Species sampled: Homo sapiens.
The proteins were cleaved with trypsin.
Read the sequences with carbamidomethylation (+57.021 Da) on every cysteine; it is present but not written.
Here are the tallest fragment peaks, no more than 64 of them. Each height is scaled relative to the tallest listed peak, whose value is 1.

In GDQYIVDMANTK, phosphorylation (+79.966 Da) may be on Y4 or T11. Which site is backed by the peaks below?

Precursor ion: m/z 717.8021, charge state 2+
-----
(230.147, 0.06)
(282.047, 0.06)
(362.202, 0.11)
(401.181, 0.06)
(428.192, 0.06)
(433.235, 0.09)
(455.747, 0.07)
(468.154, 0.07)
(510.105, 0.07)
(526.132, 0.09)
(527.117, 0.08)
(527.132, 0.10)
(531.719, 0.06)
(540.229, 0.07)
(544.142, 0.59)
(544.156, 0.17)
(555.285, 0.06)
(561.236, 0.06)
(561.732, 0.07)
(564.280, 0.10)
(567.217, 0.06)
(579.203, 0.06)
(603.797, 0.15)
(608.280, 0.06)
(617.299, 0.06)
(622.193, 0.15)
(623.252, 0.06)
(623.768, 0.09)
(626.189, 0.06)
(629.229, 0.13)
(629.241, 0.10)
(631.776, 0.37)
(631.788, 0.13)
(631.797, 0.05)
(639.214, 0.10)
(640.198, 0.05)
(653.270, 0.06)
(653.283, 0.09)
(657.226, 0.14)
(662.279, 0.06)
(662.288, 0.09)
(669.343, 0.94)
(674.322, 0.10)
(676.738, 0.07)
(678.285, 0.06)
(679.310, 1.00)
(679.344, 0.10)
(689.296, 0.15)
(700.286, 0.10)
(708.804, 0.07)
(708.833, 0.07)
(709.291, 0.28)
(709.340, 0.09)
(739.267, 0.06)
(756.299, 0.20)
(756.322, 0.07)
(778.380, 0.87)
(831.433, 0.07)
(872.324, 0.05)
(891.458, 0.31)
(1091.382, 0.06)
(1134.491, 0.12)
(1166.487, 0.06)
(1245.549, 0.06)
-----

The evidence from b4+ at 544.142, y6+ at 679.310 and y7+ at 778.380 fits Y4 and not T11. So it is Y4: GDQY(+79.97)IVDMANTK.

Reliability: almost certain, 99%
Interpreted peaks: 230.147 y2-H2O+, 362.202 y3+, 433.235 y4+, 526.132 b4-H2O+, 527.117 b4-NH3+, 544.142 b4+, 564.280 y5+, 629.229 a5+, 631.776 y10++, 639.214 b5-H2O+, 640.198 b5-NH3+, 657.226 b5+, 662.279 y6-NH3+, 679.310 y6+, 689.296 y11++, 708.804 precursor-H2O++, 709.291 precursor-NH3++, 739.267 b6-NH3+, 756.299 b6+, 778.380 y7+, 891.458 y8+, 1134.491 y9+